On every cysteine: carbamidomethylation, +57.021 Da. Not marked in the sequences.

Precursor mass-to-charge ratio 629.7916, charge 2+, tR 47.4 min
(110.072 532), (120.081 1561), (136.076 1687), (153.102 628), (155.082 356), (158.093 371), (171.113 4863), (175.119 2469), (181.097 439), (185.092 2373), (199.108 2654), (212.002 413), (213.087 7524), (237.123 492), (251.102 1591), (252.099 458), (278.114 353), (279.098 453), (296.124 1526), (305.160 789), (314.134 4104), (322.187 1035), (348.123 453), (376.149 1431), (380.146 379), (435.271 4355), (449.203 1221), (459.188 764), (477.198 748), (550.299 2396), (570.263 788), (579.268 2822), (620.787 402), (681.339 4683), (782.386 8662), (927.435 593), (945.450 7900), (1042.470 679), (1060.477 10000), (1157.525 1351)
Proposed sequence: TPDYTMDIFR
Estimated confidence: 0.99
Close rivals: n/a
Modifications: none | Formula: C56H83N13O18S | Precursor mass error: -1.1 ppm | Intensity explained: 96% | Protein match: Tyrosine--tRNA ligase, cytoplasmic (TYS1, P36421) | Position in protein: 130-139 | Taxon: Saccharomyces cerevisiae | Neutral mass: 1257.569 Da | Stretches of unproven order: none
Annotated peaks: 120.081 -> imm(F), 136.076 -> imm(Y), 158.093 -> y1-NH3, 171.113 -> a2, 175.119 -> y1, 181.097 -> b2-H2O, 185.092 -> PD-CO internal, 199.108 -> b2, 213.087 -> PD internal, 251.102 -> DY-CO internal, 279.098 -> DY internal, 296.124 -> b3-H2O, 305.160 -> y2-NH3, 314.134 -> b3, 322.187 -> y2, 348.123 -> TMD internal, 376.149 -> PDY internal, 380.146 -> DYT internal, 435.271 -> y3, 449.203 -> a4, 459.188 -> b4-H2O, 477.198 -> b4, 550.299 -> y4, 570.263 -> y9-H2O++, 579.268 -> y9++, 620.787 -> precursor-H2O++, 681.339 -> y5, 782.386 -> y6, 927.435 -> y7-H2O, 945.450 -> y7, 1042.470 -> y8-H2O, 1060.477 -> y8, 1157.525 -> y9

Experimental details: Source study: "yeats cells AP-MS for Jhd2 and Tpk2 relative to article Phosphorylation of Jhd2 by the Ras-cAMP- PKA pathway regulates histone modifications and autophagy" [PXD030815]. Sample from Saccharomyces cerevisiae. Sample conditions: material: affinity-purified protein complexes from cell lysate; medium: YPD rich medium; time: grown to OD600 1.0; extract: anti-FLAG or IgG bead affinity purification, on-bead trypsin digest. The protease used was trypsin. MS2 spectra: HCD, acquired on Q Exactive HF.